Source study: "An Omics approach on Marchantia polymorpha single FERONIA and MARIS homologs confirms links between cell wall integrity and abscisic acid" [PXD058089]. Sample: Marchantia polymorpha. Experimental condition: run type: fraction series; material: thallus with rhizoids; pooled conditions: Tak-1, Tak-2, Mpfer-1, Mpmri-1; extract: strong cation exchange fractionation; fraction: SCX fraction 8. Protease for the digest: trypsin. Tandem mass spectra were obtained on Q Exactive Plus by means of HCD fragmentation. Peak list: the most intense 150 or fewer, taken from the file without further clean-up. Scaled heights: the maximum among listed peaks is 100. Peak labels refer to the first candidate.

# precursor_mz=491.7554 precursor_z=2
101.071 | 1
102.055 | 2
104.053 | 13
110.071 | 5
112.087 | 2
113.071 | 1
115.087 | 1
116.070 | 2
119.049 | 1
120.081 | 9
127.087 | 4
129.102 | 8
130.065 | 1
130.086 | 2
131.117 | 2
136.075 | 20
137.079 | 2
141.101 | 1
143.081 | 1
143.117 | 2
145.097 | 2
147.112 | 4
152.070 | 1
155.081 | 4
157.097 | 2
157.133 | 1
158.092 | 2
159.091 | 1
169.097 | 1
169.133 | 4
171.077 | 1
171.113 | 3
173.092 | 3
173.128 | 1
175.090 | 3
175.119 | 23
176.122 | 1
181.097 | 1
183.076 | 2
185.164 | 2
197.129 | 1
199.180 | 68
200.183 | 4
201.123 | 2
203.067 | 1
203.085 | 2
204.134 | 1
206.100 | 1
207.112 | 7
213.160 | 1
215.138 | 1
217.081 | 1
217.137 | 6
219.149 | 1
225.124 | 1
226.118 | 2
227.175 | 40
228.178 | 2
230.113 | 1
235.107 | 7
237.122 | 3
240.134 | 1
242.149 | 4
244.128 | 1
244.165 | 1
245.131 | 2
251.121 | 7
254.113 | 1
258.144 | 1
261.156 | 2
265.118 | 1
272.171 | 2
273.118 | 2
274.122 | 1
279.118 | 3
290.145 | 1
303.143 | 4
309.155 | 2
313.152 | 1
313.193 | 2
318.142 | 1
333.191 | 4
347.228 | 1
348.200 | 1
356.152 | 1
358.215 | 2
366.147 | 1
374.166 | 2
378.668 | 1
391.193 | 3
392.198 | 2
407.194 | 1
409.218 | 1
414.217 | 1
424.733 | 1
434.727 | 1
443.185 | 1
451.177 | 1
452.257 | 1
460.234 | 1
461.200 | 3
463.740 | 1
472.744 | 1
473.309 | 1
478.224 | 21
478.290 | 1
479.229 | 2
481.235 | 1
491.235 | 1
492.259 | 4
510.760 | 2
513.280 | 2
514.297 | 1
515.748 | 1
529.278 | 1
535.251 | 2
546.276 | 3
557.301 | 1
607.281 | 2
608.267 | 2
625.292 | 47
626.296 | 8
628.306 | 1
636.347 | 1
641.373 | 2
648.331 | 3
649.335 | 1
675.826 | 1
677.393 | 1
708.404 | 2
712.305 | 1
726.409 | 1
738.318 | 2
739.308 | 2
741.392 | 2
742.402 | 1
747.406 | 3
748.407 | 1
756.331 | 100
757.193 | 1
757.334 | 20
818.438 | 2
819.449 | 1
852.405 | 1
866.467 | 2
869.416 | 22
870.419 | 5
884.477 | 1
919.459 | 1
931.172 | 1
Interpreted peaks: 175.12 (y1+ +R) | 290.15 (y2+ +D) | 391.19 (y3+ +T) | 478.22 (y4+ +S) | 625.29 (y5+ +F) | 313.15 (y5++) | 756.33 (y6+ +M) | 378.67 (y6++) | 869.42 (y7+ +L) | 227.18 (b2+ +IL) | 358.22 (b3+ +M) | 158.09 (y1-NH3+) | 273.12 (y2-NH3+) | 374.17 (y3-NH3+) | 461.20 (y4-NH3+) | 607.28 (y5-H2O+) | 608.27 (y5-NH3+) | 738.32 (y6-H2O+) | 739.31 (y6-NH3+) | 199.18 (a2+) | 207.11 (internal FS-CO) | 217.08 (internal TD) | 217.14 (internal LM-CO) | 235.11 (internal FS) | 245.13 (internal LM) | 251.12 (internal MF-CO) | 279.12 (internal MF) | 366.15 (internal MFS) | 392.20 (internal LMF) | 479.23 (internal LMFS) | 104.05 (immonium M) | 112.09 (immonium R-NH3) | 120.08 (immonium F) | 176.12 (y1+ isotope) | 200.18 (a2+ isotope) | 228.18 (b2+ isotope) | 626.30 (y5+ isotope) | 757.33 (y6+ isotope) | 870.42 (y7+ isotope)
Interpretation: ILMFSTDR
Certainty: 0.99
Modifications: none | Monoisotopic mass: 981.4954 Da | Mass error: +0.9 ppm | Share of listed intensity explained: 70% | Bond coverage: 7 of 7 | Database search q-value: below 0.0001 | From protein: PCI domain-containing protein (AXG93_1217s1130, A0A176VU50) | Protein positions: 206-213 | Precursor neutral mass: 981.496 Da | Order not shown by the fragments: none